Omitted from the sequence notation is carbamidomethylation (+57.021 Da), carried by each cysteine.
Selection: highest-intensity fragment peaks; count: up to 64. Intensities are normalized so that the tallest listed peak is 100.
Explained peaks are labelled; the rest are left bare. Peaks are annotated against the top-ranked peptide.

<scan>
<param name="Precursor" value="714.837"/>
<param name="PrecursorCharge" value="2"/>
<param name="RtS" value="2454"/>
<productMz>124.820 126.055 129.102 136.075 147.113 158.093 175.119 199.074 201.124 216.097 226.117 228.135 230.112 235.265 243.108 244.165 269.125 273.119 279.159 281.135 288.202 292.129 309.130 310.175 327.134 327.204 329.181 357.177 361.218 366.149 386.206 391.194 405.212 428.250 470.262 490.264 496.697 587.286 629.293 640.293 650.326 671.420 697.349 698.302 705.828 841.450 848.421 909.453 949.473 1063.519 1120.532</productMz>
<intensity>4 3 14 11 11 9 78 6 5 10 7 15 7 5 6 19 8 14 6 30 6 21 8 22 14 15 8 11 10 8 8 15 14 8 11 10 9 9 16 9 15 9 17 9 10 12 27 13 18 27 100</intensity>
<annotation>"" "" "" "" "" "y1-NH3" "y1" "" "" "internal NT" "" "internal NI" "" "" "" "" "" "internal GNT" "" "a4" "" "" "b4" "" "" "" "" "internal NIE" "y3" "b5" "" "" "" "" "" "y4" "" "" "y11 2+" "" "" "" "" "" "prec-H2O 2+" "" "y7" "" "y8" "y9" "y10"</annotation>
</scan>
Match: GGGHGNTMNIEVSR
Reliability: 99%
Molecular formula: C56H93N21O21S
Calculated mass: 1427.6576 Da
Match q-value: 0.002
Termini: one end was not made by the enzyme

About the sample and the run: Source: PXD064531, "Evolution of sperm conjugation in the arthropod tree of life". Protein cleavage by trypsin. MS/MS acquired on Orbitrap Fusion Lumos.